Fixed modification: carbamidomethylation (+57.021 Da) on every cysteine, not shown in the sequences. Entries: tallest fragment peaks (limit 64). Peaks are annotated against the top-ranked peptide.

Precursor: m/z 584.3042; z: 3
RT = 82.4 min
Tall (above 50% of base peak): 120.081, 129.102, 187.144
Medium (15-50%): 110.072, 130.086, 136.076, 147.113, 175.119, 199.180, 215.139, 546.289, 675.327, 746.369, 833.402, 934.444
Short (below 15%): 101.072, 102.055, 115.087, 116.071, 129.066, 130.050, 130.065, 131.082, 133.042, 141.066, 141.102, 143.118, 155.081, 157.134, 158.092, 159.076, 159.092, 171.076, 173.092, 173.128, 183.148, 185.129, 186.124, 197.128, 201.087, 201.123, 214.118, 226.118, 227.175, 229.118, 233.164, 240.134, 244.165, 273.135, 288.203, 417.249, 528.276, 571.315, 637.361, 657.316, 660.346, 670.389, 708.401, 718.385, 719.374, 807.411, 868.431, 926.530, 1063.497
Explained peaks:
* 175.119 = y1
* 417.249 = y3
* 546.289 = y4
* 675.327 = y5
* 746.369 = y6
* 833.402 = y7
* 934.444 = y8
* 215.139 = b2
* 571.315 = b5
* 670.389 = b6
* 158.092 = y1-NH3
* 528.276 = y4-H2O
* 657.316 = y5-H2O
* 1063.497 = y9-H2O
* 197.128 = b2-H2O
* 187.144 = a2
* 131.082 = int. SA-CO
* 141.066 = int. SA-H2O
* 159.076 = int. SA
* 173.092 = int. AE-CO
* 186.124 = int. NV-CO
* 201.087 = int. AE
* 214.118 = int. NV
* 102.055 = immonium E
* 120.081 = immonium F
Ranking: {"TLNKNVFTSAEELER": "99%"}
Elemental formula: C75H123N21O27
Calculated mass: 1749.8897 Da
Mass error: +0.6 ppm
Matched intensity: 48%
Protein: Protein eva-1 homolog A (EVA1A, Q9H8M9)
Position in protein: 106-120
Observed mass: 1749.891 Da

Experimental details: The sample was sourced from Homo sapiens. The digesting enzyme was trypsin. Fragmentation technique: HCD.